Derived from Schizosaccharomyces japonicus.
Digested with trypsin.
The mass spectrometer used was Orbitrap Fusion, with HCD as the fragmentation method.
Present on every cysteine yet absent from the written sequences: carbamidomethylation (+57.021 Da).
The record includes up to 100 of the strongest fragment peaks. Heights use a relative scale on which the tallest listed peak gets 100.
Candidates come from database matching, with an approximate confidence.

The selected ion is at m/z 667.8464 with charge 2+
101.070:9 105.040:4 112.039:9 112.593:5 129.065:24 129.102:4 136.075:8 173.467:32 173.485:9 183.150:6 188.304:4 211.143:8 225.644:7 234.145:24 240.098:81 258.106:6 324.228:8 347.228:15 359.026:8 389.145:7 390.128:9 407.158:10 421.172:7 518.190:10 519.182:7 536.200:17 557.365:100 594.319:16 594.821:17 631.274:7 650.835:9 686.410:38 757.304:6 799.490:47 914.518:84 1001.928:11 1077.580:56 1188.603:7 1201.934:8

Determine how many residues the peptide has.
The peptide is 11 residues long.

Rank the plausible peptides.
(ac)-SQYDIEPLLSK (99%)

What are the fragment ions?
557.365 is y5; 914.518 is y8; 240.098 is b2-18; 1077.580 is y9; 799.490 is y7; 686.410 is y6; 234.145 is y2; 536.200 is b4; 594.821 is y10-18^2 13C; 594.319 is y10-18^2; 347.228 is y3; 518.190 is b4-18; 407.158 is int(QYD); 101.070 is imm Q; 136.075 is imm Y; 211.143 is int(PL); 324.228 is int(PLL); 631.274 is b5-18; 1188.603 is y10-17; 421.172 is b3; 183.150 is int(PL-28); 258.106 is b2; 129.102 is y1-18

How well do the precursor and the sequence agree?
The calculated m/z comes out at 667.8456, for an error of +1.3 ppm.

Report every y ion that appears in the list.
y2, y3, y5, y6, y7, y8 and y9.